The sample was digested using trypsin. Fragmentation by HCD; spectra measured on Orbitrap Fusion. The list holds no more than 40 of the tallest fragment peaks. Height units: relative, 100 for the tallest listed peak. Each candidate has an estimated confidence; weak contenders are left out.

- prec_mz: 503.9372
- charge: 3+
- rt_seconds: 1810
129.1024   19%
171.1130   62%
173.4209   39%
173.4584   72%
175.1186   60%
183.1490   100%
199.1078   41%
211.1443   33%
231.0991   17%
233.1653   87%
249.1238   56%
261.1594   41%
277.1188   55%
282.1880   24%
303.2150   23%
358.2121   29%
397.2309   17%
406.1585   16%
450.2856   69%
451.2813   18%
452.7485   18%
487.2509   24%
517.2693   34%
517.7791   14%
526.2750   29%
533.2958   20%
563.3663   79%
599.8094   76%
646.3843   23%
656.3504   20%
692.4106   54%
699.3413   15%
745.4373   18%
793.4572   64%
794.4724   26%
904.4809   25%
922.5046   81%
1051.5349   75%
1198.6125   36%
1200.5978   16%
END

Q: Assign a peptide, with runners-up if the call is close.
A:
1. TPIFEETELFKR - 0.99

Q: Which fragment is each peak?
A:
183.1490 → internal PI-CO
233.1653 → internal IF-CO
922.5046 → y7+
563.3663 → y4+
599.8094 → y9++
1051.5349 → y8+
450.2856 → y3+
793.4572 → y6+
171.1130 → a2+
175.1186 → y1+
249.1238 → internal FE-CO
277.1188 → internal FE
692.4106 → y5+
199.1078 → b2+
261.1594 → internal IF
1198.6125 → y9+
517.2693 → y8-H2O++
211.1443 → internal PI
358.2121 → internal PIF
526.2750 → y8++
904.4809 → y7-H2O+
282.1880 → y4++
303.2150 → y2+
656.3504 → y10++
452.7485 → y7-H2O++
397.2309 → y6++
231.0991 → internal ET
406.1585 → internal FEE
699.3413 → b6-H2O+

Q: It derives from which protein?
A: Histidine--tRNA ligase (hisS, Q8RGJ5), residues 42 to 53.

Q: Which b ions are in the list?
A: b2.

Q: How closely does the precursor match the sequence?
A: The calculated m/z equals 503.9364; accordingly, the error equals +1.5 ppm.